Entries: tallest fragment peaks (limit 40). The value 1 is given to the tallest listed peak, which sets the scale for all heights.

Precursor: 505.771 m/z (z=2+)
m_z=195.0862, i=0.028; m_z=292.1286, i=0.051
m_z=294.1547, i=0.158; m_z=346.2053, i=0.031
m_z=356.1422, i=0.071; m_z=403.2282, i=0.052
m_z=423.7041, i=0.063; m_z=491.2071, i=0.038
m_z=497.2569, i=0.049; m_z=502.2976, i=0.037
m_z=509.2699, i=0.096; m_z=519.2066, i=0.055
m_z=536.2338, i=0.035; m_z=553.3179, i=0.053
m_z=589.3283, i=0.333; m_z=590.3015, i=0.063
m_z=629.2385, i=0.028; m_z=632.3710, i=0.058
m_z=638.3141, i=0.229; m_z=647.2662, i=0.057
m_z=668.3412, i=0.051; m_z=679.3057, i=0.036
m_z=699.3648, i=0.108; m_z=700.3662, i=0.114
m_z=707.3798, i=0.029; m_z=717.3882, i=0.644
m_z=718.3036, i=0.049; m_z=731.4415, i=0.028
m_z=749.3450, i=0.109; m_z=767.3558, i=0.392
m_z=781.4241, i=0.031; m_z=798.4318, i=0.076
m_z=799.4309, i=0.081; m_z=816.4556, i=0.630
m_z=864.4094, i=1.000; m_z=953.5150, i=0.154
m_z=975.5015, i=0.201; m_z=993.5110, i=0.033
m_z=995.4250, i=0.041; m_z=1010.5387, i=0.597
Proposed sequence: GHVQSVVER (99%)
Modifications: none | Monoisotopic mass: 1009.5305 Da | Explained intensity: 50% | Backbone bonds with an ion: 7 of 8 | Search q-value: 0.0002 | From protein: Beta sliding clamp (dnaN, B8GXP6) | Organism: Caulobacter vibrioides | Residues the ladder does not order: E8-R9
Fragment matches: b2 = 195.0862, b3 = 294.1547, y3 = 403.2282, precursor-NH3 2+ = 497.2569, y4 = 502.2976, y5 = 589.3283, b6-H2O = 590.3015, y6-NH3 = 700.3662, b7 = 707.3798, y6 = 717.3882, y7-NH3 = 799.4309, y7 = 816.4556, y8 = 953.5150, precursor = 1010.5387

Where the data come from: Biological source: Caulobacter vibrioides NA1000. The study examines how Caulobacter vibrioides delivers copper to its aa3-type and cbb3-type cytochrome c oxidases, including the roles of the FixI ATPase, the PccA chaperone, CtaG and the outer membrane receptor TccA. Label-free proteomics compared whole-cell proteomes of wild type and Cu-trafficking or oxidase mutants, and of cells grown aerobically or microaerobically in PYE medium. Recorded for this sample: strain: NA1000; material: whole cells. The protease here was trypsin. The measurements were made on timsTOF Pro.